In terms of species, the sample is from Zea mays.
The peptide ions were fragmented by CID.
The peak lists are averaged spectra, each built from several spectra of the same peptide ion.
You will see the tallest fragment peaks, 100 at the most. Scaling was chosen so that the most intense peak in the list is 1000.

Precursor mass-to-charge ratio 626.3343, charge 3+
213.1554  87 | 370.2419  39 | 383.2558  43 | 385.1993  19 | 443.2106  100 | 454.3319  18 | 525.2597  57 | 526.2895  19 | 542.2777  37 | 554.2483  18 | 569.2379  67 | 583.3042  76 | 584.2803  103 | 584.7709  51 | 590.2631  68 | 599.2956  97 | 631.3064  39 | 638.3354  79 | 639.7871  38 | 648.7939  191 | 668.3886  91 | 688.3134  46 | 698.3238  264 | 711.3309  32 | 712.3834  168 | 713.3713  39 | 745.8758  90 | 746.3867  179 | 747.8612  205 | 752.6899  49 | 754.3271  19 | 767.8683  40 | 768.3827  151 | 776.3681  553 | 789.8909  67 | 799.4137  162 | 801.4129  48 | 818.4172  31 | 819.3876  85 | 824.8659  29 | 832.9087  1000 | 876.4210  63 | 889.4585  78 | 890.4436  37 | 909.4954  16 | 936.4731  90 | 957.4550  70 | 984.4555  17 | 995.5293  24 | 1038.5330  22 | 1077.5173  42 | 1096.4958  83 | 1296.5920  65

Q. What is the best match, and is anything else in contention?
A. VIIGVVEAC[+57.0215]HSLGVMHR [0.99]

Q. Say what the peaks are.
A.
- 443.21: y3
- 542.28: y4
- 599.30: y5
- 712.38: y6
- 799.41: y7
- 936.47: y8
- 1096.50: y9
- 584.28: y10^2
- 1296.59: y11
- 648.79: y11^2
- 698.32: y12^2
- 747.86: y13^2
- 776.37: y14^2
- 832.91: y15^2
- 889.46: y16^2
- 213.16: b2
- 383.26: b4
- 583.30: b11^2
- 525.26: y4-NH3
- 639.79: y11-H2O^2
- 767.87: y14-NH3^2
- 385.20: internal GVVE

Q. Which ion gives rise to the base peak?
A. The identity of the m/z 832.9087 peak is y15^2: the last 15 residues (IGVVEACHSLGVMHR), charge 2+.

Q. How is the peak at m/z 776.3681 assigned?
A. At m/z 776.3681 the ion is y14^2, which denotes the last 14 residues (GVVEACHSLGVMHR), charge 2+.

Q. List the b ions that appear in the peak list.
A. b2, b4 and b11.

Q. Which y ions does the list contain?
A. y3, y4, y5, y6, y7, y8, y9, y10, y11, y12, y13, y14, y15 and y16.